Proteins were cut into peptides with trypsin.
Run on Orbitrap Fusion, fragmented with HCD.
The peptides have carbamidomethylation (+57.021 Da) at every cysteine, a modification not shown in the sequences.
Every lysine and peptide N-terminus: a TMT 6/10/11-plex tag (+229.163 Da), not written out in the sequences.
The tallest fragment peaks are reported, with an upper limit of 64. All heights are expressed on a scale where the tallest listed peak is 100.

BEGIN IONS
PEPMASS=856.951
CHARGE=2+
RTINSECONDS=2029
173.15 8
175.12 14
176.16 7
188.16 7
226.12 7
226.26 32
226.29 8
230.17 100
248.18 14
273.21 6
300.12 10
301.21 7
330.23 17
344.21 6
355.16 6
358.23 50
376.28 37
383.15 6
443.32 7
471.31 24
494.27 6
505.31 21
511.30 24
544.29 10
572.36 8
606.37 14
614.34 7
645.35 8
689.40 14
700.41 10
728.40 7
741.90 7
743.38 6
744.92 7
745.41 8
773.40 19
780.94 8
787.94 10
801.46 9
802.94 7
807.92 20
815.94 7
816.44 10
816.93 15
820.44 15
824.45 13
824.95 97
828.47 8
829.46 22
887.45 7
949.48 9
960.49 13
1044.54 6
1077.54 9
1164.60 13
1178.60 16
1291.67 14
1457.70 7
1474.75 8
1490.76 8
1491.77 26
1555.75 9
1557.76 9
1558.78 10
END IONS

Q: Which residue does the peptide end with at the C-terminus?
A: Residue: lysine (K).

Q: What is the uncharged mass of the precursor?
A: 1711.887 Da. Working: subtract the proton mass 1.00728 from the m/z, then multiply by 2.

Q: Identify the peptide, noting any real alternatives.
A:
1. QLTQEMM(+15.99)TEK | high
2. QLTQEM(+15.99)MTEK | very low
These differ only in where the modification sits.

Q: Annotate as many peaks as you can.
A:
230.17	cleaved tag
330.23	a1
358.23	b1
376.28	y1
443.32	a2
471.31	b2
505.31	y2
572.36	b3
606.37	y3
689.40	y4-CH4SO
700.41	b4
801.46	a5
820.44	y5-CH4SO
824.95	prec-CH4SO 2+
829.46	b5
949.48	y6-CH4SO
960.49	b6
1077.54	y7-CH4SO
1178.60	y8-CH4SO
1291.67	y9-CH4SO

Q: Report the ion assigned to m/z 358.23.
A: The peak at m/z 358.23 is b1: the first residue (Q), charge 1+.

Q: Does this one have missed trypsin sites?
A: The peptide contains none.

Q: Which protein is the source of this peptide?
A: Kinectin (KTN1, Q86UP2), residues 357 to 366.